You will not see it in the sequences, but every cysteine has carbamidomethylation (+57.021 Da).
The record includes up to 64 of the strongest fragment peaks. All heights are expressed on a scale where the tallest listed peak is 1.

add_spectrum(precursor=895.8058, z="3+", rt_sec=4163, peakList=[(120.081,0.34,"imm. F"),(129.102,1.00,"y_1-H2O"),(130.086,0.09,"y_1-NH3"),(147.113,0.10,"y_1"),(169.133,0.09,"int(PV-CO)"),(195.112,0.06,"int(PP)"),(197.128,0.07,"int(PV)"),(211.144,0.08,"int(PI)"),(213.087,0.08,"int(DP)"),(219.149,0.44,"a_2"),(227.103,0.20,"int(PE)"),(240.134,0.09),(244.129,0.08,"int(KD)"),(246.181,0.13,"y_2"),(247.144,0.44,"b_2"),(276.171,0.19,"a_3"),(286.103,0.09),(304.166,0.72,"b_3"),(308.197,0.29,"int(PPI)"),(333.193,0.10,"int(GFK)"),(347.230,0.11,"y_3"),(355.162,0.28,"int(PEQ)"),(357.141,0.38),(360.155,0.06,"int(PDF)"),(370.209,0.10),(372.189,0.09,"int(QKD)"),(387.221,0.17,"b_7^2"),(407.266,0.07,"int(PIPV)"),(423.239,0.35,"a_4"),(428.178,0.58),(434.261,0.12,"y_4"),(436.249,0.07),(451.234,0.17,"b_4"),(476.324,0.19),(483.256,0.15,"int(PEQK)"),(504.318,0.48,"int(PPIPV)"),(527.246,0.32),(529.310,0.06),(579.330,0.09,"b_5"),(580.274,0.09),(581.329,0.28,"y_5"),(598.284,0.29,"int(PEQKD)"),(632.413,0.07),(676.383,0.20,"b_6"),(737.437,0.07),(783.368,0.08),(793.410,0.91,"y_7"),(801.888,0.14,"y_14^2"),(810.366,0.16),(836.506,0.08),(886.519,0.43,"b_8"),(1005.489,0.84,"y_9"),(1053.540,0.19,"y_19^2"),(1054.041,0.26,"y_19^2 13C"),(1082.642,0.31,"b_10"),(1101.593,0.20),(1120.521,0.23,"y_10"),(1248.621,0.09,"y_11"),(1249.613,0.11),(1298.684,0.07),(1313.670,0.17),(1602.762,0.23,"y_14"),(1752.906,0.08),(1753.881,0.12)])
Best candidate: VFGFKPPIPVPEQKDPDPDFSTVK via the M+1 peak
Certainty: probable, 90%
Also possible: -
Modifications: none
Calculated monoisotopic mass: 2683.3898 Da
Intensity explained: 78%
Cleavages seen: 17 of 23
Source protein: Glucose 1,6-bisphosphate synthase (PGM2L1, Q6PCE3)
Protein positions: 279-302
Species: Homo sapiens
Order not fixed by the main ion series: V1-F2, P9-V10, P11-Q13, P16-D17, P18-D19

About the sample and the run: Sample species: Homo sapiens. Sample conditions: clinical group: histologically normal; time: adult; material: frontal cortex; extract: basic reversed-phase peptide fractionation; method: basic reversed-phase fractionation, LTQ Orbitrap Elite; fraction: 03. Digested with trypsin. Frag. method: HCD.